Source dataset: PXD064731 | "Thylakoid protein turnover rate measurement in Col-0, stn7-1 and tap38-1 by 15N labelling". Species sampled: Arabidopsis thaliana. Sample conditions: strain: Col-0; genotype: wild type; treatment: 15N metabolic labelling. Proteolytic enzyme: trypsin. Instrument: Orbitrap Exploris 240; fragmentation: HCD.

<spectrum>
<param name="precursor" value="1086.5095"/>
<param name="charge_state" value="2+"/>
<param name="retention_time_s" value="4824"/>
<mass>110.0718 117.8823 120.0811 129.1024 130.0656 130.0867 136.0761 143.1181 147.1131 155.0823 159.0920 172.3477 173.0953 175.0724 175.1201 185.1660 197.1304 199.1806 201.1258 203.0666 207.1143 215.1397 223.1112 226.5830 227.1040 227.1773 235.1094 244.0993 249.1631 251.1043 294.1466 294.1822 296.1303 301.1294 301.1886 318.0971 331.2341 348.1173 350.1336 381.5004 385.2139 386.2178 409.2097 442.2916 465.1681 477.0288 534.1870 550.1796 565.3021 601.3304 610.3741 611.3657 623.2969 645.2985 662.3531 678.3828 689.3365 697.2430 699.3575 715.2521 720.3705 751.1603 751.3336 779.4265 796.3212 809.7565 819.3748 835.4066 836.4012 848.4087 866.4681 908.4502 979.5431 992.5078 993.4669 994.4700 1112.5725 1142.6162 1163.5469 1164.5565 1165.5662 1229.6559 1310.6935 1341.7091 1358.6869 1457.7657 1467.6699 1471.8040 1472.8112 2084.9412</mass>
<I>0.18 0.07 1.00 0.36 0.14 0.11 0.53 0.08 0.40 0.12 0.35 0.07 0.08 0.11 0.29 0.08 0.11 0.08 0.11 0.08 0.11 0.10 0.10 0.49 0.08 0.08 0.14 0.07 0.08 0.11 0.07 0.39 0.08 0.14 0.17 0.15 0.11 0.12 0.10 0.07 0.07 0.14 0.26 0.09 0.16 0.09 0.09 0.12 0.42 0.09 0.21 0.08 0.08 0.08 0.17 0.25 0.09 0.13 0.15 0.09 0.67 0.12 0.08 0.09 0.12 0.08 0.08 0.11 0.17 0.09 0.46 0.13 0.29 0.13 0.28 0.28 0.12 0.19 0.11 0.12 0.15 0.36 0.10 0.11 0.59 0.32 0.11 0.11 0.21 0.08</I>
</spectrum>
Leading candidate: FSDDSYVESYISTIGVDFK
ID confidence: 99%
Mods: none
Chemical formula: C99H142N20O35
Precursor error: +4.5 ppm
Bond coverage: 15 of 18
Neutral mass: 2171.004 Da
Order not fixed by the main ion series: F1-S2, S5-Y6, G15-V16
What each peak is: Imm-F (120.0811), y1-H2O (129.1024), y1-NH3 (130.0867), Imm-Y (136.0761), y1 (147.1131), SD-CO internal (175.0724), TI-H2O internal (197.1304), IS internal (201.1258), SD internal (203.0666), a2 (207.1143), TI internal (215.1397), b2 (235.1094), SY internal (251.1043), y2 (294.1822), SDD internal (318.0971), b3 (350.1336), y3 (409.2097), b4 (465.1681), b5-H2O (534.1870), y5 (565.3021), y6 (678.3828), b6-H2O (697.2430), b6 (715.2521), y13-H2O²⁺ (720.3705), y7 (779.4265), b7-H2O (796.3212), y8 (866.4681), y9 (979.5431), y10 (1142.6162), y11 (1229.6559), y12 (1358.6869), y13 (1457.7657)